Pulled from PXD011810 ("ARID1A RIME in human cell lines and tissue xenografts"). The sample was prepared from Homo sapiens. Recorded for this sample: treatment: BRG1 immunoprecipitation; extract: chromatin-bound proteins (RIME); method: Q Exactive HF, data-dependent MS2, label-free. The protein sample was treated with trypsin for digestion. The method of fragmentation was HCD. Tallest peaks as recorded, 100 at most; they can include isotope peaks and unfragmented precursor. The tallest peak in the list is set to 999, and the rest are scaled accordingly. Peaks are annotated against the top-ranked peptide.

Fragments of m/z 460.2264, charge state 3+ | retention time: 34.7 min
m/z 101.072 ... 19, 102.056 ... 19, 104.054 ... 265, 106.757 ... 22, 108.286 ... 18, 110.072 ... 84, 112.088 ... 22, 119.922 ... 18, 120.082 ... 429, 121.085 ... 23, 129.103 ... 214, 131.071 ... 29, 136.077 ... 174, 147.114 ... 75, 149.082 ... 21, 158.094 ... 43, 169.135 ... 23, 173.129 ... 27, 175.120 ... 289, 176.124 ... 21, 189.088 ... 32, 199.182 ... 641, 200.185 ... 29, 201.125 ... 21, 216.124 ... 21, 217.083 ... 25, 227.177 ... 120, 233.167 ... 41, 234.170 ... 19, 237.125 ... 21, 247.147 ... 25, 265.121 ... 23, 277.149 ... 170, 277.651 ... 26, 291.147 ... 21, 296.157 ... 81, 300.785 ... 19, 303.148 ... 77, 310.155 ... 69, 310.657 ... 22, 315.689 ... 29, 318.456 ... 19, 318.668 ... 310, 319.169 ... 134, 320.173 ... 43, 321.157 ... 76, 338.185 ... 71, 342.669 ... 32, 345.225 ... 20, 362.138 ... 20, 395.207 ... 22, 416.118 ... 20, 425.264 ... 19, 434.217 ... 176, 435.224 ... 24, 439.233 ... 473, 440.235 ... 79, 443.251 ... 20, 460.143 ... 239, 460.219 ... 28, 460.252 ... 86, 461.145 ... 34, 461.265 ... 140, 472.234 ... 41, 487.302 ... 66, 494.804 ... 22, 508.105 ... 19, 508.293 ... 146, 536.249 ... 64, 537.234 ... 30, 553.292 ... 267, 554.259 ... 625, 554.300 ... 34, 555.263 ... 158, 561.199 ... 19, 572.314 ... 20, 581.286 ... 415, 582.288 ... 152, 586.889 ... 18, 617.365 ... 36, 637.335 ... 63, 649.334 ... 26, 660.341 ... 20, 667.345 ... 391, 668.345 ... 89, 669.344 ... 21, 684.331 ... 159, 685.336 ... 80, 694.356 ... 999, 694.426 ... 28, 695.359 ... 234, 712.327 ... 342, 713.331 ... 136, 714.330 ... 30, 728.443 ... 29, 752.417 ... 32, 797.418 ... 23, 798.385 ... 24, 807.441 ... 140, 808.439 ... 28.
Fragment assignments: y1 +R 175.12 | y2 +Y 338.19 | y3 +T 439.23 | y4 +D 554.26 | y5 +I 667.35 | y6 +M 798.39 | b3 +YRN 434.22 | b4 +F 581.29 | b4^2+ 291.15 | b5 +M 712.33 | y1-17 158.09 | y2-18 320.17 | y2-17 321.16 | y4-18 536.25 | y4-17 537.23 | y5-18 649.33 | b2-17 303.15 | a4 553.29 | a5 684.33 | internal DT-28 189.09 | internal DT 217.08 | internal TY-28 237.13 | internal TY 265.12 | immonium M 104.05 | immonium R-17 112.09 | immonium F 120.08 | immonium Y 136.08 | immonium F iso1 121.09 | y1 iso1 176.12 | b3 iso1 435.22 | y3 iso1 440.24 | a4 iso1 554.30 | y4 iso1 555.26 | b4 iso1 582.29 | y5 iso1 668.35 | y5 iso2 669.34 | a5 iso1 685.34 | b5 iso1 713.33 | b5 iso2 714.33
Best hit: YRNFMIDTYR
ID confidence: 99%
Alternative assignments: -
Mods: none
Theoretical neutral mass: 1377.6500 Da
Bond coverage: 7 of 9
Neutral mass: 1377.657 Da
Cleavage: one end was not made by the enzyme
Stretches of unproven order: Y1-N3